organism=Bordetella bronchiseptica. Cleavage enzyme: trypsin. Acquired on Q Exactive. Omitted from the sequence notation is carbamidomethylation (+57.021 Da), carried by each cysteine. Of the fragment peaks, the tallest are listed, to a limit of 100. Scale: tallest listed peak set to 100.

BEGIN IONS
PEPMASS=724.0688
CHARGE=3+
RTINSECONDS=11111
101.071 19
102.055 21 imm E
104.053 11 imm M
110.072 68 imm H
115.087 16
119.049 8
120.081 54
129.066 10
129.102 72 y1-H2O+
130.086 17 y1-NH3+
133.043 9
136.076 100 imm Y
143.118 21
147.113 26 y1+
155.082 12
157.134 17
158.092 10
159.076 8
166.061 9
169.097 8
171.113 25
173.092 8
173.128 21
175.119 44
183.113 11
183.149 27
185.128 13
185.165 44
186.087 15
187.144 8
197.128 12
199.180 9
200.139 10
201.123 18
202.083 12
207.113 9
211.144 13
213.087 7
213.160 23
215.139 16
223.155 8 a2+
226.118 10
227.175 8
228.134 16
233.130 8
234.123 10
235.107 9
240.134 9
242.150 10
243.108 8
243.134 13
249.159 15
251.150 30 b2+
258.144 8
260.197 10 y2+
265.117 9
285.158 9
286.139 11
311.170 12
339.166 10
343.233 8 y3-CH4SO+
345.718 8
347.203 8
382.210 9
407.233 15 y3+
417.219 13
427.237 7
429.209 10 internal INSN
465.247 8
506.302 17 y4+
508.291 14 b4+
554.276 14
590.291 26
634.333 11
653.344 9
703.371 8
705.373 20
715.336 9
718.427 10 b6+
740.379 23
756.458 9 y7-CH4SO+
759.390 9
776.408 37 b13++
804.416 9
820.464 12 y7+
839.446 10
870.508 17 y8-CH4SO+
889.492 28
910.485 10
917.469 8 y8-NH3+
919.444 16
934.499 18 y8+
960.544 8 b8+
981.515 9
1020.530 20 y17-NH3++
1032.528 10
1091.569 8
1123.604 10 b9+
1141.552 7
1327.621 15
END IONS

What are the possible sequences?
LHKEPIIEYINSNIVM[Oxidation]LK
Match confidence: 0.99
Not ruled out: none in contention

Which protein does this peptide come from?
Aconitate hydratase B (acnB, A0A0H3LKS2), residues 614 to 631.

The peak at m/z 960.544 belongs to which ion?
At m/z 960.544 the ion is b8+, which denotes the first 8 residues (LHKEPIIE), charge 1+.

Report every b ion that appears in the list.
b2, b4, b6, b8, b9 and b13.